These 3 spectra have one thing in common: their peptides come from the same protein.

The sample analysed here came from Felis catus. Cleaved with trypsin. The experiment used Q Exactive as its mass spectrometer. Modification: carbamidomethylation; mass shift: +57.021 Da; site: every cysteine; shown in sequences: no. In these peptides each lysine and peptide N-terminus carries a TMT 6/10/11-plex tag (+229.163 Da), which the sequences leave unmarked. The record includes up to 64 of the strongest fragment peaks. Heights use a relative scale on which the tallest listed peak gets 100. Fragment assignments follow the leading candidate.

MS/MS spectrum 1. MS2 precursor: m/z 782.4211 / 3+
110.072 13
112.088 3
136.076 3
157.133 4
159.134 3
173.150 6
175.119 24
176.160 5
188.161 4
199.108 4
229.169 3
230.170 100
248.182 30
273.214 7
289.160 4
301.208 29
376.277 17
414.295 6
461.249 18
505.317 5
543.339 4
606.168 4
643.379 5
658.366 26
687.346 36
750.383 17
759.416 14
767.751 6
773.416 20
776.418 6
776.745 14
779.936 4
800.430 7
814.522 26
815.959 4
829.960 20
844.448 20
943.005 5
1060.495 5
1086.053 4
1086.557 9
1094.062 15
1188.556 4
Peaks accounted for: 175.119 y1, 289.160 y2, 461.249 y4, 687.346 y6, 800.430 y7, 643.379 y9²⁺, 779.936 y12²⁺, 844.448 y13²⁺, 301.208 b1, 414.295 b2, 543.339 b3, 658.366 b4, 1060.495 b8, 1188.556 b9, 773.416 b10²⁺, 829.960 b11²⁺, 943.005 b13²⁺, 1086.053 b16²⁺, 273.214 a1, 776.418 p-H2O³⁺, 776.745 p-NH3³⁺, 112.088 immonium R-NH3, 230.170 whole tag, 1086.557 b16²⁺ iso1
Top hit: AIEDEGSEQKIPEATNR - 0.99

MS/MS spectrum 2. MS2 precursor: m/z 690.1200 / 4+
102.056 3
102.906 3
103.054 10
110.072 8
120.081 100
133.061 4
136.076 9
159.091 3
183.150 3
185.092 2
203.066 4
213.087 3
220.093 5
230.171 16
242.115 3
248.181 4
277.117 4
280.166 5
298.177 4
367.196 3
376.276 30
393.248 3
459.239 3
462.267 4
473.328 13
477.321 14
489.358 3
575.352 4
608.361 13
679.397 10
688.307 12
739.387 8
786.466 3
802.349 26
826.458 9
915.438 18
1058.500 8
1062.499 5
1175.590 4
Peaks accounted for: 376.276 y1, 477.321 y2, 608.361 y3, 679.397 y4, 826.458 y5, 459.239 b2, 688.307 b4, 802.349 b5, 915.438 b6, 1062.499 b7, 1175.590 b8, 185.092 SP internal, 280.166 LSP-H2O internal, 298.177 LSP internal, 120.081 immonium F, 230.171 whole tag
Top hit: NDNDNIFLSPLSISTAFAMTK - 0.99

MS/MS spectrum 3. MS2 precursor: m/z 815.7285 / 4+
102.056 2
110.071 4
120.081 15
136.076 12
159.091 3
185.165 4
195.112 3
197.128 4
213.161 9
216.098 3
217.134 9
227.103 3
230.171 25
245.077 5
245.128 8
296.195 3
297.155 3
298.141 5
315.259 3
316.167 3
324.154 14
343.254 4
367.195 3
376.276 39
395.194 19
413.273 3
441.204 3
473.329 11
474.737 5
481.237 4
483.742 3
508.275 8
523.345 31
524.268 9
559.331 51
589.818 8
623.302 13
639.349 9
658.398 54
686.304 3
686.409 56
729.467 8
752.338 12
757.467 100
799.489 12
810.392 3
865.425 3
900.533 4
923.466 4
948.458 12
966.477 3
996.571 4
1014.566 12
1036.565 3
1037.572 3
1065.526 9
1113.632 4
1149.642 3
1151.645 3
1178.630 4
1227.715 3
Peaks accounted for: 376.276 y1, 523.345 y2, 686.409 y3, 799.489 y4, 900.533 y5, 1014.566 y6, 1113.632 y7, 343.254 b1, 559.331 b3, 658.398 b4, 757.467 b5, 1151.645 b9, 996.571 y6-H2O, 315.259 a1, 729.467 a5, 185.165 VL-CO internal, 195.112 PP internal, 197.128 VP internal, 213.161 VL internal, 216.098 NT internal, 227.103 PE internal, 245.077 DE internal, 296.195 VVP internal, 298.141 PEA internal, 324.154 PPE internal, 395.194 PPEA internal, 413.273 TVLV internal, 508.275 PPEAI internal, 623.302 PPEAID internal, 102.056 immonium E, 120.081 immonium F, 136.076 immonium Y, 230.171 whole tag
Top hit: ITDVVPPEAIDELTVLVLVNTIYFK - 0.99

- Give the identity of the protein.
  Serpin family C member 1 (SERPINC1, A0ABI7WBG2).

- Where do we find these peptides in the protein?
  AIEDEGSEQKIPEATNR (107-123), NDNDNIFLSPLSISTAFAMTK (148-168), ITDVVPPEAIDELTVLVLVNTIYFK (275-299).

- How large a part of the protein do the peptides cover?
  63 out of 463 residues (14%).